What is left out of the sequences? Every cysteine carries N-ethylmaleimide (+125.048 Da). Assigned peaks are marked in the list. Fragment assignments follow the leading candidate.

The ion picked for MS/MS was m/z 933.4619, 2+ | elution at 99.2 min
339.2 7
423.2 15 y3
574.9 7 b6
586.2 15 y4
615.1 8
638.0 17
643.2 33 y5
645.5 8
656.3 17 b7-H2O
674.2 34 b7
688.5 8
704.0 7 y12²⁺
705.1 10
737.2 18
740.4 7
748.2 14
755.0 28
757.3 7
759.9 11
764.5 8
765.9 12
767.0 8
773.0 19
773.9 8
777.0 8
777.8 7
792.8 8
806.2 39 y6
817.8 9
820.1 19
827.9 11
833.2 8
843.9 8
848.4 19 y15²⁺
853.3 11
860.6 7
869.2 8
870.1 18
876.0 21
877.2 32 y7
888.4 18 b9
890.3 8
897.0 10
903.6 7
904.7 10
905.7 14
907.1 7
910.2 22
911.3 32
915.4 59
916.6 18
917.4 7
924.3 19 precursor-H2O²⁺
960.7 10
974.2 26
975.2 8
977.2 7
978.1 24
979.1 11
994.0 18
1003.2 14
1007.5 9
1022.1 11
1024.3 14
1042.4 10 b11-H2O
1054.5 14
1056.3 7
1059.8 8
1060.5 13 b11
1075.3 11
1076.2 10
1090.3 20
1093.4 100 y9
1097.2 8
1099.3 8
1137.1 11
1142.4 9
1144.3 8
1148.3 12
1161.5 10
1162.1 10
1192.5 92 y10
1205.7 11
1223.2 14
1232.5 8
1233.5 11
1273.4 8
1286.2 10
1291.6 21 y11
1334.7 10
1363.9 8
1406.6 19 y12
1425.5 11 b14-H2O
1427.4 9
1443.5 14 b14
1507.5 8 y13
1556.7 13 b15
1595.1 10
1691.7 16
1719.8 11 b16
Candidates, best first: {"GLTSTDVVDTAYGYLYK": "99%"}
Formula: C85H128N18O29; Theoretical neutral mass: 1864.9095 Da; Precursor error: -0.1 ppm; Explained intensity: 37%; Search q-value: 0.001; Neutral mass: 1864.909 Da; Order taken from the database: G1-L2, T3-S4

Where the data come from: Enzyme used for proteolysis: trypsin. The peptide ions were fragmented by CID; the mass spectrometer was Orbitrap Fusion Lumos. The fragment scans are low resolution (about ±0.5 m/z).